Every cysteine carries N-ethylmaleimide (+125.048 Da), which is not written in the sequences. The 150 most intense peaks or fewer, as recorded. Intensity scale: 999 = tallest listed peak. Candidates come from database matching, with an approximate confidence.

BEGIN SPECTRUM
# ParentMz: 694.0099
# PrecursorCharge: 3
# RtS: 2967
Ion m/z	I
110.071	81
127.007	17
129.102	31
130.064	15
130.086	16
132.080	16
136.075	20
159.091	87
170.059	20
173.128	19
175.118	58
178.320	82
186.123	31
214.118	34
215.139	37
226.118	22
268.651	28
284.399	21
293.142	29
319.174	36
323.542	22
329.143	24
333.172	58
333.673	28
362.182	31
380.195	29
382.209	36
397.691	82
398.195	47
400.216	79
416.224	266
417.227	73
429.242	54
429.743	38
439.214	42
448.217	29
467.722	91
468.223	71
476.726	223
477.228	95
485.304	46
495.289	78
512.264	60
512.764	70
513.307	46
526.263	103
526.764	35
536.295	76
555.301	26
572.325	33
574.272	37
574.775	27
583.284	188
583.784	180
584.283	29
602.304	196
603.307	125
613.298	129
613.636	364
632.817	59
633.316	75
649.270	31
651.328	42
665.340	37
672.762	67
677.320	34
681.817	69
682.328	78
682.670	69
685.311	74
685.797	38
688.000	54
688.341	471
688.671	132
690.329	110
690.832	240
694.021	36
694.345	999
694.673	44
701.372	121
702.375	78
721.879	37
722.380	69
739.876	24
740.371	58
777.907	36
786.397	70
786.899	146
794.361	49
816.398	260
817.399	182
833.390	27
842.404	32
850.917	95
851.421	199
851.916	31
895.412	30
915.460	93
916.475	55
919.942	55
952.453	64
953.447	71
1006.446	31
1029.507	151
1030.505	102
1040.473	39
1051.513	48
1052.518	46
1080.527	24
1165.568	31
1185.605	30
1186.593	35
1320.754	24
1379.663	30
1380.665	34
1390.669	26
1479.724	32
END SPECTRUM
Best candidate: RELHEETGVNVDVWPSGR
Probability correct: 99%
Mods: none
Elemental formula: C89H138N28O30
Monoisotopic mass: 2079.0134 Da
Mass error: -2.6 ppm
Intensity explained: 54%
Cleavages seen: 13 of 17
Precursor neutral mass: 2079.008 Da
Fragment matches: 110.071 [H immonium], 159.091 [W immonium], 175.118 [y1+], 186.123 [int. VN-CO], 214.118 [int. VN], 268.651 [b4++], 293.142 [y5-NH3++], 319.174 [y3+], 329.143 [int. NVD], 333.172 [b5++], 333.673 [b5++ isotope], 362.182 [int. ELH-H2O], 380.195 [int. ELH], 382.209 [b3-NH3+], 397.691 [b6++], 398.195 [b6++ isotope], 416.224 [y4+], 417.227 [y4+ isotope], 439.214 [b7-H2O++], 448.217 [b7++], 467.722 [b8-H2O++], 468.223 [b8-H2O++ isotope], 476.726 [b8++], 477.228 [b8++ isotope], 526.263 [b9++], 526.764 [b9++ isotope], 536.295 [b4+], 574.272 [b10-H2O++], 574.775 [b10-H2O++ isotope], 583.284 [b10++], 583.784 [b10++ isotope], 584.283 [b10++ 2nd isotope], 602.304 [y5+], 603.307 [y5+ isotope], 632.817 [b11++], 633.316 [b11++ isotope], 665.340 [b5+], 681.817 [b12-NH3++], 688.000 [parent-H2O+++], 688.341 [parent-NH3+++], 688.671 [parent-NH3+++ isotope], 690.329 [b12++], 701.372 [y6+], 702.375 [y6+ isotope], 739.876 [b13++], 816.398 [y7+], 817.399 [y7+ isotope], 895.412 [b7+], 915.460 [y8+], 952.453 [b8+], 953.447 [b17++], 1029.507 [y9+], 1030.505 [y9+ isotope], 1051.513 [b9+], 1052.518 [b9+ isotope], 1165.568 [b10+], 1185.605 [y11+], 1379.663 [b12+], 1380.665 [b12+ isotope]

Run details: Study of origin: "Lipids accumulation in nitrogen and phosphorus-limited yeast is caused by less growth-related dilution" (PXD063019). The study's record names Yarrowia lipolytica and Rhodotorula toruloides. Recorded for this sample: strain: IFO0880; material: cells; method: label-free data-dependent acquisition, Orbitrap Fusion Lumos. The peptides result from digestion with trypsin. Fragmentation = HCD.